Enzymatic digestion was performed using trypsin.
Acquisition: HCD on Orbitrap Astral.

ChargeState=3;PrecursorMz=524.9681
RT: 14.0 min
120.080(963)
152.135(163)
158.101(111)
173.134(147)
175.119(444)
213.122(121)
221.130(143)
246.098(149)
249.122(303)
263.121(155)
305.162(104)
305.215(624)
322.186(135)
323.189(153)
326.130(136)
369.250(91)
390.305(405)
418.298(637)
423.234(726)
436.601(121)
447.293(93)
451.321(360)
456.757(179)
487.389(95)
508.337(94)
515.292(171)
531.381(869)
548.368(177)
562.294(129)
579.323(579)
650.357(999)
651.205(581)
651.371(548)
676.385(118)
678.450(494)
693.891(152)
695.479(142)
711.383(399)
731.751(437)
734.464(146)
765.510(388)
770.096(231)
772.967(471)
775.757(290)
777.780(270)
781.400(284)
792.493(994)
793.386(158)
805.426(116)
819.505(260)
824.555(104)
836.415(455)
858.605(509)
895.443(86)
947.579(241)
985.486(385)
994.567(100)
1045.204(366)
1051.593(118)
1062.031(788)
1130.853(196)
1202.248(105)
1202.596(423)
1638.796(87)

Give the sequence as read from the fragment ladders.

With a charge of 3+, the precursor at m/z 524.9681 amounts to 1571.882 Da as a neutral molecule.

y fragments, read from the C-terminus, starting with one water and one proton (19.018):
y1 175.119: +156.101 = R
y2 322.186: +147.067 = F
y3 423.234: +101.048 = T
y? 579.323: +156.089 = a gap that could be R, or G + V
y? 650.357: +71.034 = A
y? 781.400: +131.043 = M
y? 895.443: +114.043 = N
Last y ion to MH+: 677.45 = an unresolved gap

Reading the b ions from the N-terminus, with a proton (1.007) as the start:
b1 418.298: +417.291 = L/I with the terminal +304.21
b2 531.381: +113.083 = L/I
b3 678.450: +147.069 = F
b4 792.493: +114.043 = N
b6 994.567: +202.074 = a gap that could be A + M, or D + S
b7 1051.593: +57.026 = G

Between the cleavages of b 1051.593 and y 423.234, by the precursor mass: 99.07 = V

The peptide in the match is (+304.21)-LLFNMAGVTFR, at 1571.882 Da by calculation. Note that the steps do not separate L from I.

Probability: 99%
What each peak is: immonium F at 120.080; y1 at 175.119; int. TF-CO at 221.130; int. TF at 249.122; y2-NH3 at 305.162; whole tag at 305.215; y2 at 322.186; a1 at 390.305; b1 at 418.298; y3 at 423.234; b2 at 531.381; y5-NH3 at 562.294; y5 at 579.323; y6 at 650.357; b3 at 678.450; y7 at 781.400; b4 at 792.493; y8 at 895.443; b6 at 994.567; b7 at 1051.593